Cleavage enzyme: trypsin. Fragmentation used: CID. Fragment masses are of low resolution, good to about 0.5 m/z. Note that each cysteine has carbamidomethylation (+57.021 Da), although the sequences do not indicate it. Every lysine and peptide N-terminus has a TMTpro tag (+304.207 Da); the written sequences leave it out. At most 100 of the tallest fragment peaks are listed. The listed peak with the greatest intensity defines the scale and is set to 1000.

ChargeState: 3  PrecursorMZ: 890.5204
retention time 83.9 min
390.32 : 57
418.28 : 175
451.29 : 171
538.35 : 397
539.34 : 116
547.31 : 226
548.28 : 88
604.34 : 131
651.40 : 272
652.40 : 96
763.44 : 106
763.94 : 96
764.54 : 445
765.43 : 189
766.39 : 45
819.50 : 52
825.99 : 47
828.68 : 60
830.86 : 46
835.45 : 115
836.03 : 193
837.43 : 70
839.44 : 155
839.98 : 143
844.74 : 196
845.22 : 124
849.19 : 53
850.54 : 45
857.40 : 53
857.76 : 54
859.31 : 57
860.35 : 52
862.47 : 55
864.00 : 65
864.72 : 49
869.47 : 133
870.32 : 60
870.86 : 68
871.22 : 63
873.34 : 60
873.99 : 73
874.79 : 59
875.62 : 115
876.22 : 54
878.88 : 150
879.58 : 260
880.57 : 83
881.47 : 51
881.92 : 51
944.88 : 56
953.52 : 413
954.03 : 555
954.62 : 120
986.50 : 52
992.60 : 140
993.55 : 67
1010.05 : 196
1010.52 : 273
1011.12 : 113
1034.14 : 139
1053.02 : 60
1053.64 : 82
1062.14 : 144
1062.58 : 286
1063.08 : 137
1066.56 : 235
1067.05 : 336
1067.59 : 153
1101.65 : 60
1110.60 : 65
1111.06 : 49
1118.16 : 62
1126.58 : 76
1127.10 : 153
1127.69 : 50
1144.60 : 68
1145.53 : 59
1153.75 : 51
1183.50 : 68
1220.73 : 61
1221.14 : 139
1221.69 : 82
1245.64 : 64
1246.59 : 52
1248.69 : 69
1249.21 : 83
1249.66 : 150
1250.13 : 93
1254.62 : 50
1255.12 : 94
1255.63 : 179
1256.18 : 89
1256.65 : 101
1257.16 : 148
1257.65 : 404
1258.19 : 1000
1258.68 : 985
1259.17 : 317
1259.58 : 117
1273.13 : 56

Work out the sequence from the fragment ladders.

With m/z 890.5204 and charge 3+, the precursor has a neutral mass of 2668.539 Da.

Here is the y series, read from the C-terminus and starting from water plus a proton (19.018):
y1 451.29: +432.27 = K(+304.21)
y2 538.35: +87.06 = S
y3 651.40: +113.05 = L/I
y4 764.54: +113.14 = L/I
y5 879.58: +115.04 = D
y6 992.60: +113.02 = L/I
Remaining mass between the last y ion and MH+: 1676.95 = a gap (residues unknown)

b series read N-terminus first; origin at a proton (1.007):
b1 418.28: +417.27 = L/I with the terminal +304.21
b2 547.31: +129.03 = E
b3 604.34: +57.03 = G
b? 1144.60: +540.26 = a gap (residues unknown)
b? 1245.64: +101.04 = T

b 1245.64 plus y 992.60 differs from the neutral mass plus two protons by 432.31 = K(+304.21)

The steps fix LEG[540.26 Da]TKLDLLSK, where a mass stands for residues that they leave open. L is written for L/I.

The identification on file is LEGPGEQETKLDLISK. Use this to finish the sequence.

Gap 540.26 -> PGEQE (540.218)
The peptide's calculated mass is 2668.547 Da.

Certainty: confident
Annotated peaks:
ion	m/z
y_1	451.29
y_2	538.35
y_3	651.40
y_4	764.54
y_5	879.58
y_6	992.60
y_8++	763.44
y_14++	1062.58
y_15++	1127.10
b_1	418.28
b_2	547.31
b_3	604.34
b_8	1144.60
b_9	1245.64
b_10++	839.44
b_12++	953.52
b_13++	1010.52
b_14++	1067.05
y_5-NH3	862.47
b_6-H2O	869.47
a_1	390.32
y_2 iso1	539.34
b_2 iso1	548.28
y_3 iso1	652.40
y_4 iso1	765.43
b_6-H2O iso1	870.32
y_5 iso1	880.57
y_6 iso1	993.55
b_8 iso1	1145.53
b_9 iso1	1246.59